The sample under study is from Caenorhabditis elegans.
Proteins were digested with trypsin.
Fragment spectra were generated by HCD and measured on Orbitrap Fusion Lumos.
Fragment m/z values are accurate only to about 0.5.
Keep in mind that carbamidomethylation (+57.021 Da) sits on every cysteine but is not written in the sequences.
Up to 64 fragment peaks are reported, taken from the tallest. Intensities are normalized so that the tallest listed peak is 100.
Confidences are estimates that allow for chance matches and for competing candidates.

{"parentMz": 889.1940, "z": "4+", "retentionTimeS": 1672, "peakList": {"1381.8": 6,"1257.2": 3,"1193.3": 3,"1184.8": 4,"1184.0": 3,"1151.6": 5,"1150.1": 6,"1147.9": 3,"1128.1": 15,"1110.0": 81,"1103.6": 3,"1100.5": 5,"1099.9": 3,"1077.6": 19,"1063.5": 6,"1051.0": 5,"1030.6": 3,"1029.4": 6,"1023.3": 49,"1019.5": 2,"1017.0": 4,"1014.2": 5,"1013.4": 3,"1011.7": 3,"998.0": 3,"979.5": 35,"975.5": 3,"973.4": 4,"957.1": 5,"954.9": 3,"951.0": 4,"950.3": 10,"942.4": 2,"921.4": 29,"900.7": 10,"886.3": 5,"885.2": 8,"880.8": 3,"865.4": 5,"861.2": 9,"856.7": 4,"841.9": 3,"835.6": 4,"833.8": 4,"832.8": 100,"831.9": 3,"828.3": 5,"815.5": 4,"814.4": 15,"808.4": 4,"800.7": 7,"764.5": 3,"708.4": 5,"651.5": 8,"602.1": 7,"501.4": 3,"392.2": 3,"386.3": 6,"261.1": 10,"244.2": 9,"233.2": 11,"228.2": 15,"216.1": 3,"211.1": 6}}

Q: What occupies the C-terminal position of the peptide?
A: Lysine, i.e. K.

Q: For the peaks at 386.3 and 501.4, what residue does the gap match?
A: Measured gap 115.1 versus residue mass 115.0: a match to aspartate (D).

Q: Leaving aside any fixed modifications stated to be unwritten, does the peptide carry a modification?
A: No, there is none to report.

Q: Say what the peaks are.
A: b(2)-NH3 211.1; b(2) 228.2; y(2) 244.2; y(4) 386.3; y(5) 501.4; y(8) 814.4; y(8) 13C 815.5; y(17)(2+) 900.7; y(25)(3+) 921.4; y(26)(3+) 950.3; y(18)(2+) 957.1; y(27)(3+) 979.5; y(28)(3+) 1023.3; y(29)(3+) 1077.6; y(30)(3+) 1110.0

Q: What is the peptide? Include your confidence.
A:
1) INPYMSSPCHIEVILAEKEDVVSKPTDDAAPK, probability 0.98

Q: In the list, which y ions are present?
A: y2, y4, y5, y8, y17, y18, y25, y26, y27, y28, y29 and y30.

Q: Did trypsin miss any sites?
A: 1: after K18.